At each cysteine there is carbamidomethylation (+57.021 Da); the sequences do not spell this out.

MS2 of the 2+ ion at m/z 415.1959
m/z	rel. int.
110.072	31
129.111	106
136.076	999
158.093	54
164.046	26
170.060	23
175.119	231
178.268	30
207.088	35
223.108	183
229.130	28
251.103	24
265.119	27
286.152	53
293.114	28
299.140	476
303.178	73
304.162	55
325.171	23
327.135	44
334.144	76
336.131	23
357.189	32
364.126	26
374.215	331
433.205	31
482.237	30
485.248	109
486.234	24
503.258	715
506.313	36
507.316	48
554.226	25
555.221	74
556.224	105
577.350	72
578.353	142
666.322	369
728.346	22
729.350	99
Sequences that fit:
* YYEAGAR (99%)
Modified residues: none; Molecular formula: C37H52N10O12; Calculated mass: 828.3766 Da; Mass error: +0.8 ppm; Bond coverage: 5 of 6; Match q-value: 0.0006; Protein: Fructose-bisphosphate aldolase (fbaB, Q2K4I0); Protein positions: 127-133; Observed mass: 828.377 Da
Peak assignments:
ion	m/z
Imm-Y	136.076
y1-NH3	158.093
y1	175.119
y2-NH3	229.130
internal YE-CO	265.119
y3-NH3	286.152
internal YE	293.114
a2	299.140
y3	303.178
b2	327.135
y4-NH3	357.189
y4	374.215
y5-H2O	485.248
y5-NH3	486.234
y5	503.258
y6	666.322

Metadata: The sample was sourced from Rhizobium etli CFN 42. Peptides were generated by digestion with trypsin. Run on LTQ, fragmented with HCD.